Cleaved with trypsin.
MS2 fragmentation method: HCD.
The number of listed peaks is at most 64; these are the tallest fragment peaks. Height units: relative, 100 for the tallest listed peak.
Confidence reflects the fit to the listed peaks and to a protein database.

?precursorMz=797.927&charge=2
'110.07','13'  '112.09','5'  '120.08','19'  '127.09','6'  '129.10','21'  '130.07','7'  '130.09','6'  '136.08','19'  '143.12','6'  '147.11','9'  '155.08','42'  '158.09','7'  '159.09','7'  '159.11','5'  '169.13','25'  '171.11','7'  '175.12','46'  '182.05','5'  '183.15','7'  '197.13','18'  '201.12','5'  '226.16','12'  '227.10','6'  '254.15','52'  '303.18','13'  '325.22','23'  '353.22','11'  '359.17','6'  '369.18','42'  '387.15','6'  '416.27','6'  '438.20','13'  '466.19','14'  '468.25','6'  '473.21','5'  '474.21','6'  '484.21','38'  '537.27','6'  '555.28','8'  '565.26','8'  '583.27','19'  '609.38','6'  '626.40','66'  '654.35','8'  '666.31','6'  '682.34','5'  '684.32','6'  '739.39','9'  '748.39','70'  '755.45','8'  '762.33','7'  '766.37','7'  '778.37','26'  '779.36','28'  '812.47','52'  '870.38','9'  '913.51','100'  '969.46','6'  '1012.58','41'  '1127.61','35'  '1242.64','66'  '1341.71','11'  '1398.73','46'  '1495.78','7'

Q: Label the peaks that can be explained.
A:
175.12	y1 +R
303.18	y2 +Q
416.27	y3 +I
626.40	y5 +PL
812.47	y7 +GE
913.51	y8 +T
1012.58	y9 +V
1127.61	y10 +D
1242.64	y11 +D
1341.71	y12 +V
1398.73	y13 +G
1495.78	y14 +P
748.39	y14^2
197.13	b2 +VP
254.15	b3 +G
353.22	b4 +V
468.25	b5 +D
583.27	b6 +D
682.34	b7 +V
969.46	b10 +TGE
158.09	y1-NH3
609.38	y5-NH3
739.39	y14-H2O^2
565.26	b6-H2O
169.13	a2
226.16	a3
325.22	a4
555.28	a6
654.35	a7
127.09	internal PG-CO
155.08	internal PG
201.12	internal VT
227.10	internal EP
369.18	internal PGVD
484.21	internal PGVDD
112.09	imm(R-NH3)

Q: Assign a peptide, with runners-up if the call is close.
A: VPGVDDVTGEPLIQR (confident, 99%)

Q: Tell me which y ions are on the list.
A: y1, y2, y3, y5, y7, y8, y9, y10, y11, y12, y13 and y14.